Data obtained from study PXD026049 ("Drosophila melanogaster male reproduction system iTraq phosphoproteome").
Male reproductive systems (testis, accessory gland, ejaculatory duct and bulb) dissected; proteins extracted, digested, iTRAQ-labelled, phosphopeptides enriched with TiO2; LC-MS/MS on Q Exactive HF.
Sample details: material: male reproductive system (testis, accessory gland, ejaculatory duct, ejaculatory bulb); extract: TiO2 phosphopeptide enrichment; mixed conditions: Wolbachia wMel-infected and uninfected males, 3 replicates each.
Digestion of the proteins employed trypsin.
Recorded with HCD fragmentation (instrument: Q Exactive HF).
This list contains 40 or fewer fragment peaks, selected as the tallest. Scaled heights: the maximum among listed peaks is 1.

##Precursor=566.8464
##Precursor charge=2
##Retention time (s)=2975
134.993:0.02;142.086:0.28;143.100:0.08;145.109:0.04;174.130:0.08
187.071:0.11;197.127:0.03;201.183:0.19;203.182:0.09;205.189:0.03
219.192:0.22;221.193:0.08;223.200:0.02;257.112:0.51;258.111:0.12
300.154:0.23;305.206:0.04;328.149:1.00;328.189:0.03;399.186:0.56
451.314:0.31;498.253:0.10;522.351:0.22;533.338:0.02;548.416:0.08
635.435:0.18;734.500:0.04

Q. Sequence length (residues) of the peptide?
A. Peptide length = 8 residues.

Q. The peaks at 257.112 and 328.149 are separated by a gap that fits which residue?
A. Between the peaks lies a gap of 71.037, matching alanine (A), for which the residue mass is 71.037.

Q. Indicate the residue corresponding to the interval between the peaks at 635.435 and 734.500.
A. Measured gap 99.065 versus residue mass 99.068: a match to valine (V).

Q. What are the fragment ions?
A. 451.314 y1; 522.351 y2; 635.435 y3; 734.500 y4; 142.086 b1; 257.112 b2; 328.149 b3; 399.186 b4; 498.253 b5; 300.154 a3; 187.071 int(DA)

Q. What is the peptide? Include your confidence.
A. (+42.01)-VDAAVLAK(+304.21)
How sure: 0.99

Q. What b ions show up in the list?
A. b1, b2, b3, b4 and b5.